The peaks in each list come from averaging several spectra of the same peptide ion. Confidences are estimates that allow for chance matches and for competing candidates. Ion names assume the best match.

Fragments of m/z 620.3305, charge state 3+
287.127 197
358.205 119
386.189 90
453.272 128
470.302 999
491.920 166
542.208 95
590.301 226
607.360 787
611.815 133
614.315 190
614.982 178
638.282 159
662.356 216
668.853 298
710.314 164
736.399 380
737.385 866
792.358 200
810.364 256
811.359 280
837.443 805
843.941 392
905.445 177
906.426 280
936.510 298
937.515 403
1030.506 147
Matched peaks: 287.127 b3 | 453.272 y4-NH3 | 470.302 y4 | 607.360 y5 | 614.315 prec-H2O³⁺ | 638.282 b6 | 668.853 y12²⁺ | 736.399 y6 | 737.385 y13²⁺ | 792.358 b8-H2O | 810.364 b8 | 837.443 y7 | 843.941 y15²⁺ | 905.445 b9-H2O | 906.426 b9-NH3 | 936.510 y8
Proposed peptide: TANVHDATIVTEHPVVR, 99%
PTMs: none
Molecular formula: C80H131N25O26
Cleavages seen: 11 of 16
Residues whose order the peaks leave open: T1-A2, A7-T8, P14-R17

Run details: Sample from Zea mays. Precursor fragmentation: CID.